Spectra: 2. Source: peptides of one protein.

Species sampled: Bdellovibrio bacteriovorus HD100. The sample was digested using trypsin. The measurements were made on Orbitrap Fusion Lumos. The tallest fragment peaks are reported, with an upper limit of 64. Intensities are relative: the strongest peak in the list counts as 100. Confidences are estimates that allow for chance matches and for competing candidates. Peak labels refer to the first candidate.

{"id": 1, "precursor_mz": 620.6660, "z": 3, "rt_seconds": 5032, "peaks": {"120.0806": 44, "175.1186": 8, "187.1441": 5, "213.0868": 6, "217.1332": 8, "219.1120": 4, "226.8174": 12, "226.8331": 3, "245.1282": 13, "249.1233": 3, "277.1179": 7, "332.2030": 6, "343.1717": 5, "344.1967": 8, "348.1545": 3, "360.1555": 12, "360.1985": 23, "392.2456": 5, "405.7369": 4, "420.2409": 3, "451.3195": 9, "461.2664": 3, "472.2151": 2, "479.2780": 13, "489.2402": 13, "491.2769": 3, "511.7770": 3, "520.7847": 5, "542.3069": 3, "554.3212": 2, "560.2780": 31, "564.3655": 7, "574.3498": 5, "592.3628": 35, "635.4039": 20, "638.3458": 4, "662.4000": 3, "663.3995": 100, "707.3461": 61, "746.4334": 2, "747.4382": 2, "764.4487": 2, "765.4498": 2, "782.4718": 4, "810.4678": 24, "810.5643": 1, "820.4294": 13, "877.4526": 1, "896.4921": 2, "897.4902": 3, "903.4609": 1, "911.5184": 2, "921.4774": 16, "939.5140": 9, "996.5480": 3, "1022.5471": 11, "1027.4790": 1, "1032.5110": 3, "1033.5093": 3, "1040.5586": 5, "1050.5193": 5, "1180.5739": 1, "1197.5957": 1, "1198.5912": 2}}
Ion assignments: 175.1186: y1, 360.1985: y3, 489.2402: y4, 560.2780: y5, 707.3461: y6, 820.4294: y7, 921.4774: y8, 1050.5193: y9, 1197.5957: y10, 392.2456: b1, 479.2780: b2, 592.3628: b3, 663.3995: b4, 810.4678: b5, 939.5140: b6, 1040.5586: b7, 343.1717: y3-NH3, 472.2151: y4-NH3, 903.4609: y8-H2O, 1032.5110: y9-H2O, 461.2664: b2-H2O, 574.3498: b3-H2O, 1022.5471: b7-H2O, 564.3655: a3, 635.4039: a4, 782.4718: a5, 911.5184: a6, 219.1120: internal AF, 249.1233: internal FE-CO, 277.1179: internal FE, 348.1545: internal AFE, 120.0806: imm(F), 1033.5093: y9-H2O isotope, 1198.5912: y10 isotope
Match: (tmtpro)-SSLAFETLFAEGQR (confidence 0.99)

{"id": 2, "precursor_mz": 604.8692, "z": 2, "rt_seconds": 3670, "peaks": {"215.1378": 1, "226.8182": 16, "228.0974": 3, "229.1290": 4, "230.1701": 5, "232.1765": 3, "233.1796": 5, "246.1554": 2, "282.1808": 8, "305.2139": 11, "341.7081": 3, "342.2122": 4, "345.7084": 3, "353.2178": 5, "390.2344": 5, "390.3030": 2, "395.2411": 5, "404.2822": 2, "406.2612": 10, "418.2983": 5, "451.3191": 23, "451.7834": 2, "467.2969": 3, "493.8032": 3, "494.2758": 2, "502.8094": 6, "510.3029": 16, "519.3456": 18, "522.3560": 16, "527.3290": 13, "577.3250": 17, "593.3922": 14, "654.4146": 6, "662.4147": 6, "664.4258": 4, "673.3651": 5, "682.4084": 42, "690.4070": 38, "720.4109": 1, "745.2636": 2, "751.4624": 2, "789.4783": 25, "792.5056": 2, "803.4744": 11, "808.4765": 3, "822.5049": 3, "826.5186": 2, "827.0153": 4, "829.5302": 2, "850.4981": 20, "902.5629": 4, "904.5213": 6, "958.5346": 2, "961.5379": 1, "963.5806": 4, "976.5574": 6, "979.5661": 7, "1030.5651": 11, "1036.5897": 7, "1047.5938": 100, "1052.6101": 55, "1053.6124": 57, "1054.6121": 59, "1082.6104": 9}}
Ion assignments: 246.1554: y2, 527.3290: y5, 803.4744: y7, 406.2612: b1, 519.3456: b2, 682.4084: b3, 850.4981: b5, 963.5806: b6, 229.1290: y2-NH3, 342.2122: y3-NH3, 510.3029: y5-NH3, 673.3651: y6-NH3, 654.4146: a3, 822.5049: a5, 282.1808: internal PAL, 353.2178: internal PALA, 305.2139: tag ion
Match: (tmtpro)-TLYPALAR (confidence 0.99)
Looks chimeric with: (tmtpro)-SAGGIVLTGSAAAK(tmtpro), charge 3, m/z 604.37; its peaks: 451.3191: y1, 522.3560: y2, 577.3250: b4, 593.3922: y3, 664.4258: y4, 690.4070: b5, 751.4624: y5, 789.4783: b6, 902.5629: b7

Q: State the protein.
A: UvrABC system protein A (uvrA, Q6MRC9).

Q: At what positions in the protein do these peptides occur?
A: SSLAFETLFAEGQR (38-51), TLYPALAR (690-697).

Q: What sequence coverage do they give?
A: The peptides cover 22 of the 982 residues, i.e. 2%.